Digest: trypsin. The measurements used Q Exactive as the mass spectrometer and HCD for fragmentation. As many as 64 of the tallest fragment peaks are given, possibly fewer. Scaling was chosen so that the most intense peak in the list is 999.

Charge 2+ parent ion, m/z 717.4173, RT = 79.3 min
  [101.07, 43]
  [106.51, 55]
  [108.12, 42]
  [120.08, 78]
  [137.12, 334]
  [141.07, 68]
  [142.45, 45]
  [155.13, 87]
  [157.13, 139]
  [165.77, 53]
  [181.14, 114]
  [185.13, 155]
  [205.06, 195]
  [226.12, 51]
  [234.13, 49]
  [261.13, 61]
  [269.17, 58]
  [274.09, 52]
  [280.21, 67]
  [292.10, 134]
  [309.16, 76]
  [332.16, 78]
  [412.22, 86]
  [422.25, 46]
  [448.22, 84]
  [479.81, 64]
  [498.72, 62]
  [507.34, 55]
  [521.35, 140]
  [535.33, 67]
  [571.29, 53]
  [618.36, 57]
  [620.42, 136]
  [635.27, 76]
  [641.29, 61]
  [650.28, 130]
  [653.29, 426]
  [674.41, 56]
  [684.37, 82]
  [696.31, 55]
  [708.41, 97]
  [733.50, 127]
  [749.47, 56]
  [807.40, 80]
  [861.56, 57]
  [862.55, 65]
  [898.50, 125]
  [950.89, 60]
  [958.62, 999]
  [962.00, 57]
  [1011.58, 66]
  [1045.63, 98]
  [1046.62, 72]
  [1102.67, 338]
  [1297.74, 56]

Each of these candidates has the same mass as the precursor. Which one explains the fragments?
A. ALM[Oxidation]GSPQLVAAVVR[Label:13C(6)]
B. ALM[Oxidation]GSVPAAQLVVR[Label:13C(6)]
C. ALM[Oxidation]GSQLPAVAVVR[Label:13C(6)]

Answer: A
How many b and y ions does each candidate match? 12 for A, 9 for B and 9 for C.

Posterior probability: 99%
What each peak is:
101.07 → imm Q
157.13 → a2
181.14 → y1
185.13 → b2
205.06 → int. M[Oxidation]G
226.12 → int. PQ
261.13 → int. LM[Oxidation]
274.09 → int. M[Oxidation]GS-H2O
280.21 → y2
292.10 → int. M[Oxidation]GS
332.16 → b3
479.81 → y9^2
521.35 → y5
620.42 → y6
708.41 → prec-H2O^2
733.50 → y7
861.56 → y8
958.62 → y9
1045.63 → y10
1102.67 → y11